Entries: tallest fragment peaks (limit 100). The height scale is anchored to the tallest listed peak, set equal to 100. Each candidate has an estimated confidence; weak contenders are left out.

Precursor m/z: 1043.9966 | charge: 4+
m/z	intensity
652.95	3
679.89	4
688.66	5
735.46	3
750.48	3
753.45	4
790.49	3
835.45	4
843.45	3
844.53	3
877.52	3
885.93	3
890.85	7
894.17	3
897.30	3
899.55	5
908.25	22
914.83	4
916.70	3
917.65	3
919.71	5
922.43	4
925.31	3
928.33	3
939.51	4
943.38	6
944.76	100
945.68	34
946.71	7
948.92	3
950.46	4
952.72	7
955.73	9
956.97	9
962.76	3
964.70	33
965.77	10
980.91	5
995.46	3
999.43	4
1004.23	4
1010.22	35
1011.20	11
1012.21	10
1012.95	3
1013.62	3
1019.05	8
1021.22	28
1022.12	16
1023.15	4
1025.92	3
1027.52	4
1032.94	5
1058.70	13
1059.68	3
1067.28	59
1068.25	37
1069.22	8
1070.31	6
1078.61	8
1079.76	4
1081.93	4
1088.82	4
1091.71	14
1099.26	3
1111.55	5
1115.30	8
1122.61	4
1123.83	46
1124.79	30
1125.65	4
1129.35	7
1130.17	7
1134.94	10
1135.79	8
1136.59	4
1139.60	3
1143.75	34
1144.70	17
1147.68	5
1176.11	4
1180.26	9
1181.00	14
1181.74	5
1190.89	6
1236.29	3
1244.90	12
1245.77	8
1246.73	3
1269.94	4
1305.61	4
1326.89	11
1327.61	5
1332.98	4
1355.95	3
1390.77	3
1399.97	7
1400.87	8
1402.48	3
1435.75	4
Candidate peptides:
1. ADNN(deam)FNKEQQNAFYEILNMPNLNEEQRN(deam)GFIQSLK [15%]
2. ADN(deam)NFNKEQQNAFYEILNMPNLNEEQRN(deam)GFIQSLK [15%]
3. ADNNFN(deam)KEQQNAFYEILNMPNLNEEQRN(deam)GFIQSLK [10%]
4. ADNNFNKEQQN(deam)AFYEILNMPNLNEEQRN(deam)GFIQSLK [10%]
Assignments (top candidate):
735.46 y6
944.76 y16^2
1010.22 y17^2
1067.28 y18^2
1180.26 y20^2
1244.90 y21^2
908.25 b15^2
964.70 b16^2
1021.22 b17^2
1143.75 b19^2
1123.83 y19^2 or y28^3
1134.94 b19-H2O^2 or b19-NH3^2

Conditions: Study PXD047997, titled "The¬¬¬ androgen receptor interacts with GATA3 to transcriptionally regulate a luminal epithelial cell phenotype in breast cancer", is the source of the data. Biological source: Homo sapiens. Conditions of this sample: material: breast cancer cell line chromatin; extract: chromatin immunoprecipitation (RIME). Proteins were digested with trypsin. Tandem mass spectra were obtained on LTQ Orbitrap Velos by means of CID fragmentation. Low-resolution MS/MS; allow 0.5 m/z on fragment masses.